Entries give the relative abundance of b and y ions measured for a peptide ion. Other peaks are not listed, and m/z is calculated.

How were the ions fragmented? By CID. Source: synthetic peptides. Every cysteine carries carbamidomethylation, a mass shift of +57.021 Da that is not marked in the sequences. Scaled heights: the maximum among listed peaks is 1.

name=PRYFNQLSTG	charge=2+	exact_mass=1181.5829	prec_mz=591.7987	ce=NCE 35
# mass,Abundance,ion
177.087,0.08,y2
254.161,0.10,b2
264.119,0.15,y3
339.672,0.03,b5(2+)
377.203,0.15,y4
403.701,0.13,b6(2+)
417.224,0.05,b3
460.243,0.44,b7(2+)
503.759,0.51,b8(2+)
505.262,0.13,y5
543.272,0.05,y9(2+)
554.283,0.38,b9(2+)
564.293,0.28,b4
619.305,0.05,y6
678.336,0.15,b5
806.394,0.33,b6
919.478,1.00,b7
929.436,0.05,y8
1006.510,0.38,b8

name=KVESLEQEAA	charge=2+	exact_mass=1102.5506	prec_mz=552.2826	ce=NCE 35
# mass,Abundance,ion
161.092,0.01,y2
290.135,0.03,y3
357.213,0.08,b3
407.719,0.01,b7(2+)
418.193,0.08,y4
444.245,0.04,b4
472.240,0.19,b8(2+)
507.759,1.00,b9(2+)
557.329,0.10,b5
660.320,0.02,y6
686.372,0.17,b6
747.352,0.08,y7
814.430,0.09,b7
876.395,0.02,y8
943.473,0.19,b8
1014.510,0.02,b9

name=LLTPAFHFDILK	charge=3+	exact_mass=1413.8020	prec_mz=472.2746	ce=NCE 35
# mass,Abundance,ion
227.175,0.15,b2
328.223,0.04,b3
373.281,0.02,y3
390.724,0.40,b7(2+)
496.313,0.03,b5
544.300,0.21,y9(2+)
594.824,1.00,y10(2+)
635.376,0.03,y5
643.381,0.03,b6
651.366,0.10,y11(2+)